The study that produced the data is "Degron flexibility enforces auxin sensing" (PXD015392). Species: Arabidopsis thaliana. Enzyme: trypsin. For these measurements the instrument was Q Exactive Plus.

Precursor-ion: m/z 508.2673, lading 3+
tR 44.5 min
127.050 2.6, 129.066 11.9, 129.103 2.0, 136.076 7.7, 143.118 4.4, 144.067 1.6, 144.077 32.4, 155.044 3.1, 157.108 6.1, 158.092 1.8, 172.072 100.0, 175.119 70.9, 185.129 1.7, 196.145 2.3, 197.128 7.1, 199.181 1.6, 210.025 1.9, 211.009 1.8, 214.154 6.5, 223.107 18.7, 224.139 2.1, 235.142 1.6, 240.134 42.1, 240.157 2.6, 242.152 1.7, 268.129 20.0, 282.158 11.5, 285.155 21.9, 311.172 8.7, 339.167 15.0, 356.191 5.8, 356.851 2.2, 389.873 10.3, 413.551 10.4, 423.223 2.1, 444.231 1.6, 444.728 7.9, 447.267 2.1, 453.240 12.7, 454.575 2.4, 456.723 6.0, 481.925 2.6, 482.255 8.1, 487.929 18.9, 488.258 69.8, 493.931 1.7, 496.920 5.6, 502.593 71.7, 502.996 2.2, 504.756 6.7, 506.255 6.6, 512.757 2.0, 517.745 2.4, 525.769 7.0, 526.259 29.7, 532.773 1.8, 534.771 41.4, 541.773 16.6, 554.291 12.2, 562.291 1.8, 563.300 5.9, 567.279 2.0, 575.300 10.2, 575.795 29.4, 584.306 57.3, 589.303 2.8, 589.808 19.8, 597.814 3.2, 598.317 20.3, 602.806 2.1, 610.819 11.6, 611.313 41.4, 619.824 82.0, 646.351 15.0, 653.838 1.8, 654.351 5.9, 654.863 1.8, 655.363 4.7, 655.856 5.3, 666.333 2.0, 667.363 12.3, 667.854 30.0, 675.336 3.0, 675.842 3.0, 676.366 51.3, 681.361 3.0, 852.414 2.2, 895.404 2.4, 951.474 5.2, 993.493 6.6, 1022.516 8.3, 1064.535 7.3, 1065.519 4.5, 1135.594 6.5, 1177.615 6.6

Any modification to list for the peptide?
Yes - carbamylation on the N-terminus.

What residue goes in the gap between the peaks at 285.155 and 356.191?
The separation is 71.036, consistent with alanine (A) at residue mass 71.037.

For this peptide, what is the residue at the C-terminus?
Arginine [R].

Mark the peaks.
ion	m/z
imm Y	136.076
a(1)	144.077
y(1)-H2O	157.108
y(1)-NH3	158.092
b(1)	172.072
y(1)	175.119
internal LA	185.129
b(2)-NH3	268.129
y(4)^2+	282.158
b(2)	285.155
b(3)-NH3	339.167
b(3)	356.191
y(9)^3+	389.873
y(10)^3+	413.551
y(7)-H2O^2+	444.231
y(7)-NH3^2+	444.728
y(7)^2+	453.240
parent-NH3^3+	502.593
y(8)-H2O^2+	525.769
y(8)-NH3^2+	526.259
y(8)^2+	534.771
y(9)-H2O^2+	575.300
y(9)-NH3^2+	575.795
y(9)^2+	584.306
y(10)-H2O^2+	610.819
y(10)-NH3^2+	611.313
y(10)^2+	619.824
b(11)-NH3^2+	666.333
y(11)-H2O^2+	667.363
y(11)-NH3^2+	667.854
y(11)^2+	676.366

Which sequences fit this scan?
(carb)-QLAVYGRETMRR
Posterior probability: 0.85